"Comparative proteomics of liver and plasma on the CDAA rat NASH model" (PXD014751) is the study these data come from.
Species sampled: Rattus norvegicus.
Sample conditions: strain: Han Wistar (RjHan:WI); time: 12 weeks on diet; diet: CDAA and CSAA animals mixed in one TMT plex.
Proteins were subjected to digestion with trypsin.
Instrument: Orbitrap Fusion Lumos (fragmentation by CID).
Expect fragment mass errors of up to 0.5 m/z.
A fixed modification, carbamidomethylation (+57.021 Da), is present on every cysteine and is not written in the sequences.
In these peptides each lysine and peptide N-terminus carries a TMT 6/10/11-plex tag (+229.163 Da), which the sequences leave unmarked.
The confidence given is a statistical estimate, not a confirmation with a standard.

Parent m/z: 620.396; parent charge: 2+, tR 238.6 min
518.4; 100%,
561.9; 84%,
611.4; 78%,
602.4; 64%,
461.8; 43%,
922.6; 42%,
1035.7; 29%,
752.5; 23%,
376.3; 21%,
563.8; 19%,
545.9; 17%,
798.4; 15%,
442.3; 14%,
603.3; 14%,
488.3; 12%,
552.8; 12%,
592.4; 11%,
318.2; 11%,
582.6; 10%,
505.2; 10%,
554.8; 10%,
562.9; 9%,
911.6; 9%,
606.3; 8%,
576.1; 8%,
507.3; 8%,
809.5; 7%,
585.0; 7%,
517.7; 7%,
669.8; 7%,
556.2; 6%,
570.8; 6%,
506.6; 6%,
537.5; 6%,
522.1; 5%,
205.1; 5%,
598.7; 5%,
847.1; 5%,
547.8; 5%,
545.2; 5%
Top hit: VLGPGVGILSV, 99%
Mods: only the fixed ones
Monoisotopic mass: 1238.7801 Da
Matched intensity: 32%
Backbone bonds with an ion: 6 of 10
Source protein: Bile acid-CoA:amino acid N-acyltransferase (Baat, Q63276)
Position in protein: 224-234
Precursor neutral mass: 1238.777 Da
Specificity: one end was not made by the enzyme
Interpreted peaks: [(611.4, "precursor-H2O++"), (922.6, "b8+"), (1035.7, "b9+"), (752.5, "b6+"), (798.4, "y9+"), (442.3, "b2+"), (488.3, "y5+"), (318.2, "y3+"), (911.6, "y10+"), (809.5, "b7+"), (205.1, "y2+")]